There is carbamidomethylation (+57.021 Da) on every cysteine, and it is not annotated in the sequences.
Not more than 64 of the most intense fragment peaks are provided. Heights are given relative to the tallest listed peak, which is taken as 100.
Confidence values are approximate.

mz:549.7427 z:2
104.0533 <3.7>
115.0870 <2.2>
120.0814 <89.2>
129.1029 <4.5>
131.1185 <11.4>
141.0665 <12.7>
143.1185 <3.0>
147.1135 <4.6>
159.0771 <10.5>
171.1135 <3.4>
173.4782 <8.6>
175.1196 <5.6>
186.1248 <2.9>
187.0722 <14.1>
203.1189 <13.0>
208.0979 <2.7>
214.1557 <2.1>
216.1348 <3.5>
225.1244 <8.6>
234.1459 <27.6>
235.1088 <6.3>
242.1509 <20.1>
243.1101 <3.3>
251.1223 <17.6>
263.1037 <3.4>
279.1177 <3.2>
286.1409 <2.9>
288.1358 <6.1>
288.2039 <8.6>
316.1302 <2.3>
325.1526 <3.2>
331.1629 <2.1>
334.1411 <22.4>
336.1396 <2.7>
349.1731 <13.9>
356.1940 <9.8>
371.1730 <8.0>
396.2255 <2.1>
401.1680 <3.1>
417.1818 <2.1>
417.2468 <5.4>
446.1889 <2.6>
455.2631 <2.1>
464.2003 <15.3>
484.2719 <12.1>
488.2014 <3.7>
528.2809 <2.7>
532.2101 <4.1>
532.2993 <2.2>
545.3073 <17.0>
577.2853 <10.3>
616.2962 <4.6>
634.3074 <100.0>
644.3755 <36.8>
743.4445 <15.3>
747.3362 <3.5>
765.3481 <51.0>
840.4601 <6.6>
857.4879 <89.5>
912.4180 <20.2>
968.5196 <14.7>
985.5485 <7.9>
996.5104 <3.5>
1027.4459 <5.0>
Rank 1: ADFMGLDDSK (very high, 99%)
Chemical formula: C46H71N11O18S; Calculated mass: 1097.4699 Da; Error: +0.8 ppm; From protein: Adenylyl-sulphate reductase, alpha subunit (aprA, Q72DT2); Observed mass: 1097.471 Da
Identified fragments: 104.0533 imm(M), 120.0814 imm(F), 129.1029 y1-18, 143.1185 int GL-28, 147.1135 y1, 159.0771 a2, 171.1135 int GL, 187.0722 b2, 216.1348 y2-18, 234.1459 y2, 235.1088 int DF-28, 251.1223 int FM-28, 263.1037 int DF, 279.1177 int FM, 286.1409 int GLD, 316.1302 b3-18, 331.1629 y3-18, 334.1411 b3, 336.1396 int FMG, 349.1731 y3, 401.1680 int GLDD, 417.1818 int MGLD, 446.1889 y4-18, 464.2003 y4, 577.2853 y5, 616.2962 y6-18, 634.3074 y6, 747.3362 y7-18, 765.3481 y7, 912.4180 y8, 1027.4459 y9
Further peaks fit a co-eluting peptide: IQNVVQELR/2 at m/z 549.82, with 175.1196 y1, 242.1509 b2, 288.2039 y2, 356.1940 b3, 417.2468 y3, 455.2631 b4, 545.3073 y4, 644.3755 y5, 743.4445 y6, 857.4879 y7, 985.5485 y8

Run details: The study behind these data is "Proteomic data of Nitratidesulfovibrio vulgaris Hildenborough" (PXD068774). The sample was sourced from Nitratidesulfovibrio vulgaris str. Hildenborough. Experimental condition: strain: Hildenborough DSM 644; material: whole cell pellet; treatment: no sulfamethoxazole; dose: 0 µM; medium: hydrogen, acetate, sulfate; time: day 31, late stationary phase; extract: tryptic digest of crude extract. Digestion protease: trypsin. The peptide ions were fragmented by HCD; the mass spectrometer was Orbitrap Fusion.